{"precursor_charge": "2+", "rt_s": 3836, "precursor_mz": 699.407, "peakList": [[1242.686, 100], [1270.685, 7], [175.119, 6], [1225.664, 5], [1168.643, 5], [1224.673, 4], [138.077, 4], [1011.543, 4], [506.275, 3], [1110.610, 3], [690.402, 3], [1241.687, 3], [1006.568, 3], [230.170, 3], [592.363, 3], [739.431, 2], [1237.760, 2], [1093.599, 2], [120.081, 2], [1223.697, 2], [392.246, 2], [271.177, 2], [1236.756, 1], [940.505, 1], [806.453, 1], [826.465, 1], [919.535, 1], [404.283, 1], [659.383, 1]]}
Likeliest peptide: (tmtpro)-SSLFSNAVLR
P(correct): 99%
Modifications: a TMTpro tag on the N-terminus | Elemental formula: C56[13C]7H105N15[15N]2O18 | Intensity explained: 21% | Cleavages seen: 9 of 9 | Neutral mass: 1396.799 Da | Specificity: one end was not made by the enzyme | Order not fixed by the main ion series: none
Matched peaks: immonium F = 120.08 | y1+ = 175.12 | y2-NH3+ = 271.18 | b1+ = 392.25 | b3+ = 592.36 | y6+ = 659.38 | parent-H2O++ = 690.40 | b4+ = 739.43 | y7+ = 806.45 | b5+ = 826.47 | y8+ = 919.54 | b6+ = 940.51 | y9+ = 1006.57 | b7+ = 1011.54 | b8+ = 1110.61 | b9+ = 1223.70

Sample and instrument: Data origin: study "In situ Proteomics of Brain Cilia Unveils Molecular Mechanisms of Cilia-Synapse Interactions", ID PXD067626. Material from Mus musculus was analysed. The sample: extract: streptavidin-enriched biotinylated proteins; fraction: fraction 11. The proteins had been digested by trypsin. MS/MS fragmentation: HCD.